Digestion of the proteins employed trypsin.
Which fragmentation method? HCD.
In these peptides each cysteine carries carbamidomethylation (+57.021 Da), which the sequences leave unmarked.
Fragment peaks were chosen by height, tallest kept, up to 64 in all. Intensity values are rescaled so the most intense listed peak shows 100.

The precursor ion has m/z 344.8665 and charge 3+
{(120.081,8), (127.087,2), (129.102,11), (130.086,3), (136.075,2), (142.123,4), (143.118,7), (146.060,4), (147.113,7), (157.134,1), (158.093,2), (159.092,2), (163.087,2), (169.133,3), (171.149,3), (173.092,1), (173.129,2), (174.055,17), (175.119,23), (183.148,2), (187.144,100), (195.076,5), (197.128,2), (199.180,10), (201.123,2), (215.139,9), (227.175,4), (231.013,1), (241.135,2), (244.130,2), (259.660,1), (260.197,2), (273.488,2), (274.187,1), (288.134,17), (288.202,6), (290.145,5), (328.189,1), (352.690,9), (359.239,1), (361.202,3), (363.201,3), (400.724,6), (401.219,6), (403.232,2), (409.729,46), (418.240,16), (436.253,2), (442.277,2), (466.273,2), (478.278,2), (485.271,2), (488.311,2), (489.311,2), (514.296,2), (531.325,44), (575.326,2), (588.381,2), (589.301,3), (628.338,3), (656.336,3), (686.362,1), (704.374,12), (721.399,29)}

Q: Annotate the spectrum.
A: y_1 +R at 175.119 | y_2 +D at 290.145 | y_3 +K at 418.240 | y_4 +L at 531.325 | y_5 +W[Trp->Kynurenin] at 721.399 | y_5 2+ at 361.202 | y_6 2+ +P at 409.729 | y_6 3+ at 273.488 | y_7 2+ +L at 466.273 | b_2 +TL at 215.139 | y_1-NH3 at 158.093 | y_4-NH3 at 514.296 | y_5-NH3 at 704.374 | y_5-NH3 2+ at 352.690 | y_6-H2O 2+ at 400.724 | b_2-H2O at 197.128 | a_2 at 187.144 | int(KD) at 244.130 | int(PW[Trp->Kynurenin]) at 288.134 | int(LPW[Trp->Kynurenin]) at 401.219 | Imm-W at 159.092

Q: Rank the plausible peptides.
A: TLPW[Trp->Kynurenin]LKDR (strong)